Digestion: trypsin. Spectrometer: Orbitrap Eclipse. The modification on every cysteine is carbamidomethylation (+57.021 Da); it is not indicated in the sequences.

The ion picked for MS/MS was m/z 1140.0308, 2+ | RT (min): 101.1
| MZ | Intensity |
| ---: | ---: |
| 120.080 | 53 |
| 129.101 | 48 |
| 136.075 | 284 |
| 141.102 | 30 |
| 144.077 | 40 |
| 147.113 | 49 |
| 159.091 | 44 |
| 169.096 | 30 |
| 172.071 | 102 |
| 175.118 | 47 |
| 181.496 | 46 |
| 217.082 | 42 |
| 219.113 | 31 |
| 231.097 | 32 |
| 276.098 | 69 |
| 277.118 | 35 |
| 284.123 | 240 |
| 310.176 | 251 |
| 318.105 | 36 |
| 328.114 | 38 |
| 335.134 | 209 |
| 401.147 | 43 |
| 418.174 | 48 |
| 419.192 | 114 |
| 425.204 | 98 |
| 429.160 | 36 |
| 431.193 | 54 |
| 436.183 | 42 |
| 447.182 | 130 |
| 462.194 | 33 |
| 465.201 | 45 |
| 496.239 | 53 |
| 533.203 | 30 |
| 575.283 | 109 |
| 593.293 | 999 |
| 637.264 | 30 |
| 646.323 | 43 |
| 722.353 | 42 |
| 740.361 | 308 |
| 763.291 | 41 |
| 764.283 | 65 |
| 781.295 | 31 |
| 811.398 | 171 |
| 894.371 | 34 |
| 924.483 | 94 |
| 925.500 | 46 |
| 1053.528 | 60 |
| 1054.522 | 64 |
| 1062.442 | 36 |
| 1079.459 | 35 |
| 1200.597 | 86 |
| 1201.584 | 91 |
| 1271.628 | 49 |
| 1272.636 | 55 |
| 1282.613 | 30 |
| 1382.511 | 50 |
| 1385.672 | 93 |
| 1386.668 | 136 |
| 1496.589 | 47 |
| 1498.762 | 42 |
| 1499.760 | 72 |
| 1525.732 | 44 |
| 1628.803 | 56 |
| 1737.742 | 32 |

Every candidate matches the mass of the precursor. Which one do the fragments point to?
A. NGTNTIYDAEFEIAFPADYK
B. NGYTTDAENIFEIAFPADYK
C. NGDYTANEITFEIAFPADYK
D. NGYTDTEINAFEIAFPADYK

D fits best.

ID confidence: 99%
Matched peaks:
mz,ion
593.29,y5
740.36,y6
136.08,immonium Y
310.18,y2
284.12,int(PAD)
335.13,b3
811.40,y7
1386.67,y12 M+1
575.28,y5-18
172.07,b2
425.20,y3
924.48,y8
1385.67,y12
1200.60,y10
1499.76,y13 M+1
1053.53,y9
1272.64,y11 M+1
431.19,int(FPAD)
496.24,y4
120.08,immonium F
1271.63,y11
147.11,y1
129.10,y1-18
418.17,b4-18
436.18,b4
1498.76,y13
722.35,y6-18
217.08,int(TD)
763.29,b7-18
144.08,a2
318.11,b3-17
1062.44,b10-17
1079.46,b10
277.12,int(FE)
231.10,int(TE)
219.11,int(AF)
781.30,b7
169.10,int(PA)
141.10,int(PA-28)
533.20,b5-18